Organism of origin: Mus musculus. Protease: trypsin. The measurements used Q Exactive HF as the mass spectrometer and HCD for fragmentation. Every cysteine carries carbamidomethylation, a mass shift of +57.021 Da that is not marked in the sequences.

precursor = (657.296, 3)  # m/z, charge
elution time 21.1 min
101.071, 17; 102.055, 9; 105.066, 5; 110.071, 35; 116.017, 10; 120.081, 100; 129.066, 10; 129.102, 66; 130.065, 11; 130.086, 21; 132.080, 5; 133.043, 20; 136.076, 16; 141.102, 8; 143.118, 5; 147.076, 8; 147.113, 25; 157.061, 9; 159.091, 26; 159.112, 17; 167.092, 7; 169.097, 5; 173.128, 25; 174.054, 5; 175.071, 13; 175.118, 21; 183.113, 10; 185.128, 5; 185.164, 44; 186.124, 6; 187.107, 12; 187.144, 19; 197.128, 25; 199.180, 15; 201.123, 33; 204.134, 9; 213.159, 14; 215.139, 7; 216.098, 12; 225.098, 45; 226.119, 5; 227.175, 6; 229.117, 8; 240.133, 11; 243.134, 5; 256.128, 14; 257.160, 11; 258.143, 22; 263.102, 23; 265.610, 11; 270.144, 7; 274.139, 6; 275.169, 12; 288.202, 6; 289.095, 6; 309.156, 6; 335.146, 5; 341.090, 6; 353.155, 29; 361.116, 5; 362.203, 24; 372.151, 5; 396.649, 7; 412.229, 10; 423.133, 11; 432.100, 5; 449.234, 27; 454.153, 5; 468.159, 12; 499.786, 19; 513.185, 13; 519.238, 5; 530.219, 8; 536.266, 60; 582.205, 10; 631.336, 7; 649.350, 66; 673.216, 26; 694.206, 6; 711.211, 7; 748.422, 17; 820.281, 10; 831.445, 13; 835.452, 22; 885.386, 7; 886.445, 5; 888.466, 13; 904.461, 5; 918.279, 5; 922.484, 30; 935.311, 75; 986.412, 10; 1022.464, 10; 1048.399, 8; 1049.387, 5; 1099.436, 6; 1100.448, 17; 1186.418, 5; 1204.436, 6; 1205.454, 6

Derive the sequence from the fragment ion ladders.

In neutral form, the 3+ precursor at m/z 657.296 has a mass of 1968.866 Da.

y ions, from the C-terminus, starting at water plus a proton (19.018):
y1 147.113: +128.095 = K
y2 275.169: +128.056 = Q
y3 362.203: +87.034 = S
y4 449.234: +87.031 = S
y5 536.266: +87.032 = S
y6 649.350: +113.084 = L/I
y7 748.422: +99.072 = V
y8 835.452: +87.030 = S
y9 922.484: +87.032 = S
End of the y ladder to MH+: 1047.39 = a stretch of undetermined residues

b ions, from the N-terminus, starting at a proton (1.007):
b2 225.098: +224.091 = a gap consistent with H + S
b3 353.155: +128.057 = Q
b4 513.185: +160.030 = C(+57.02)
b5 673.216: +160.031 = C(+57.02)
b6 820.281: +147.065 = F
b7 935.311: +115.030 = D
b8 1048.399: +113.088 = L/I

Result: [224.091]QCCFDLSSVLSSSQK, incomplete where a mass is shown. Mass does not tell L from I, so L stands for either.

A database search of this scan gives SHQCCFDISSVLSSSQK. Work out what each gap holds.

224.091 = SH (calculated 224.091)
Peptide mass: 1968.867 Da (calculated).

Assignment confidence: 99%
Assigned peaks: 120.081 [Imm-F] | 935.311 [b7] | 129.102 [y1-H2O] | 649.350 [y6] | 536.266 [y5] | 225.098 [b2] | 185.164 [int. VL-CO] | 110.071 [Imm-H] | 201.123 [int. IS] | 922.484 [y9] | 353.155 [b3] | 449.234 [y4] | 673.216 [b5] | 147.113 [y1] | 173.128 [int. IS-CO] | 362.203 [y3] | 263.102 [int. FD] | 835.452 [y8] | 258.143 [y2-NH3] | 130.086 [y1-NH3] | 133.043 [Imm-C(cam)] | 101.071 [Imm-Q] | 159.112 [int. SV-CO] | 748.422 [y7] | 213.159 [int. VL] | 256.128 [int. SSV-H2O] | 513.185 [b4] | 175.071 [int. SS] | 275.169 [y2] | 468.159 [b7 2+] | 216.098 [int. SQ] | 187.107 [int. SV] | 257.160 [y2-H2O] | 423.133 [int. CFD] | 820.281 [b6] | 183.113 [int. IS-H2O] | 157.061 [int. SS-H2O] | 1048.399 [b8] | 229.117 [int. DI] | 147.076 [int. SS-CO] | 631.336 [y6-H2O] | 289.095 [int. QC] | 274.139 [int. SSV] | 335.146 [b3-H2O] | 169.097 [int. SV-H2O] | 519.238 [y5-NH3] | 918.279 [b7-NH3]